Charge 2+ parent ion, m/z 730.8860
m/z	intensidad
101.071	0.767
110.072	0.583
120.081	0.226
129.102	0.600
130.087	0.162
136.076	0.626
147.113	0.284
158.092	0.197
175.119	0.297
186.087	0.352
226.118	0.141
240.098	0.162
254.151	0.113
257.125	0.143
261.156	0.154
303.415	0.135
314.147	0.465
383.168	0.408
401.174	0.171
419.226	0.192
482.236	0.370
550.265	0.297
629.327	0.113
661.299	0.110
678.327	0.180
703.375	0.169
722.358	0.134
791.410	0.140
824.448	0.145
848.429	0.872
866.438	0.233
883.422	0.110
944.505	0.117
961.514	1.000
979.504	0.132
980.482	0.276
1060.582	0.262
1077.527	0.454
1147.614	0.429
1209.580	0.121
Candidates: {"(cam)-AGQSVIGLQMGTNK": "75%", "none of these": "25%"}
Marked peaks: 961.514 y9, 848.429 y8, 101.071 a1, 129.102 y1-H2O, 314.147 b3, 1147.614 y11, 383.168 b4-H2O, 482.236 b5-H2O, 186.087 b2, 550.265 y5, 147.113 y1, 1060.582 y10, 158.092 a2, 419.226 y4, 678.327 y6, 401.174 b4, 130.087 y1-NH3, 261.156 y2, 791.410 y7, 661.299 y6-NH3

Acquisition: Organism(s): Homo sapiens. Whole-cell lysates of DIPG cells immunoprecipitated with anti-Flag affinity gel, eluates run on SDS-PAGE, Coomassie-stained bands excised, in-gel digested and analysed by LC-MS/MS on a Q Exactive HF; database search against human UniProt at 1% FDR. Sample details: material: anti-Flag immunoprecipitate from whole-cell lysate; extract: Flag affinity pull-down, SDS-PAGE gel bands. The proteins were cleaved with trypsin. Acquired on Q Exactive HF with HCD.